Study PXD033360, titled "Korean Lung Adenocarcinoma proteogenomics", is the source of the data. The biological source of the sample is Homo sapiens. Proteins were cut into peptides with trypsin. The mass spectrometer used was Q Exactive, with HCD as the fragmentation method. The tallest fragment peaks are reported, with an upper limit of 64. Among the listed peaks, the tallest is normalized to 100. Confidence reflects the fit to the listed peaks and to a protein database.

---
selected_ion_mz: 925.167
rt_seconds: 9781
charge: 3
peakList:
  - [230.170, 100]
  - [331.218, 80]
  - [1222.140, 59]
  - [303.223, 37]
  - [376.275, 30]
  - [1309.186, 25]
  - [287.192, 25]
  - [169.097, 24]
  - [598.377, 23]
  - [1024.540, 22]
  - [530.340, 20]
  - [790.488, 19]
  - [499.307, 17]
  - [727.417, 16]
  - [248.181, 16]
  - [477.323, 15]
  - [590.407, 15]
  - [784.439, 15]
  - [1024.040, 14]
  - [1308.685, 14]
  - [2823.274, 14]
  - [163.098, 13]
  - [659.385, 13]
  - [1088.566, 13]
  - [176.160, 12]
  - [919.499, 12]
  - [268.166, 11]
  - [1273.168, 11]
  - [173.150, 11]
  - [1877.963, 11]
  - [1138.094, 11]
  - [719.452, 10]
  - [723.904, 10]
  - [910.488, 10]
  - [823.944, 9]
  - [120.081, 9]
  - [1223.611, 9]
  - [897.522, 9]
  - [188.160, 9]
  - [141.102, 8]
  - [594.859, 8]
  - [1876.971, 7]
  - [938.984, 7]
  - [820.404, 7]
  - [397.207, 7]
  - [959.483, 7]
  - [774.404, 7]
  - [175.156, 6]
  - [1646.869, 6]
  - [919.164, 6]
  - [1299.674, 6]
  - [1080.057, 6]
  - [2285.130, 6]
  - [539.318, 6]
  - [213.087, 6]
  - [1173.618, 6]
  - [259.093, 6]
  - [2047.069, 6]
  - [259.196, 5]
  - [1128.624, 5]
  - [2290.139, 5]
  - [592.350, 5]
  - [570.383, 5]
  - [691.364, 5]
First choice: (+229.16)-TPAVEGLTEAEEEELRAELTK(+229.16) (near certain)
Molecular formula: C114[13C]8H203N27[15N]2O43
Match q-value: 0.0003
Protein's organism: Homo sapiens
Ions assigned:
141.102 → internal-PA-28
169.097 → internal-PA
230.170 → intact tag
259.093 → internal-EE
268.166 → internal-PAV
287.192 → y3-17(2+)
303.223 → a1
331.218 → b1
376.275 → y1
397.207 → internal-PAVE
477.323 → y2
499.307 → b3
530.340 → y7(2+)
570.383 → a4
590.407 → y3
594.859 → y8(2+)
598.377 → b4
659.385 → y9(2+)
719.452 → y4
723.904 → y10(2+)
727.417 → b5
784.439 → b6
790.488 → y5
823.944 → y12(2+)
897.522 → b7
919.164 → precursor-18(3+)
919.499 → precursor-17(3+)
938.984 → y14(2+)
1024.040 → y16(2+)
1024.540 → y16(2+) iso1
1080.057 → y17-17(2+)
1088.566 → y17(2+)
1138.094 → y18(2+)
1173.618 → y19(2+)
1222.140 → y20(2+)
1646.869 → y12
1876.971 → y14
1877.963 → y14 iso1
2047.069 → y16